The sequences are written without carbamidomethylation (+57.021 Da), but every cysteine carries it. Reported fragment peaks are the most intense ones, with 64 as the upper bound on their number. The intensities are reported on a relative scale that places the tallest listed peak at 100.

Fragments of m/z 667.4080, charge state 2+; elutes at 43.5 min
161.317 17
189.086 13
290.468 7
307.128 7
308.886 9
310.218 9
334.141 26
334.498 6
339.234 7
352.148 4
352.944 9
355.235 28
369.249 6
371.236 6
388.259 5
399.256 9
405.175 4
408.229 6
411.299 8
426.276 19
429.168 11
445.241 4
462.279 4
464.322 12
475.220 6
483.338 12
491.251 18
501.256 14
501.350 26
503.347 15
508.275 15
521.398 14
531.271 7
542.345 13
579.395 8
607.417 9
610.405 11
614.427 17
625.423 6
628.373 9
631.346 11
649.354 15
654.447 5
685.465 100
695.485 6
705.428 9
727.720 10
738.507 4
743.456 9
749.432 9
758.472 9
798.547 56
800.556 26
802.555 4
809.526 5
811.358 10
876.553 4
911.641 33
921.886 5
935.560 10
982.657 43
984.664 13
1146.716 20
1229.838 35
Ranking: {"TSYALLALLQLK": "99%"}
Backbone bonds with an ion: 7 of 11 | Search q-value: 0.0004 | Organism: Homo sapiens | Precursor neutral mass: 1332.801 Da | Order taken from the database: T1-S2, Q10-K12
Fragment assignments: {"189.09": "b2", "334.14": "b3-18", "352.15": "b3", "355.24": "LLQ internal", "369.25": "ALLA internal", "371.24": "y3-17", "388.26": "y3", "405.18": "b4-18", "411.30": "LLAL internal", "614.43": "y5", "631.35": "b6-18", "649.35": "b6", "685.47": "y6", "798.55": "y7", "911.64": "y8", "982.66": "y9"}

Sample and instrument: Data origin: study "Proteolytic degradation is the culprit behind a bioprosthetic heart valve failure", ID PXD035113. Sample source (organism): Homo sapiens. Enzymatic digestion was performed using trypsin. Analysis was carried out on maXis.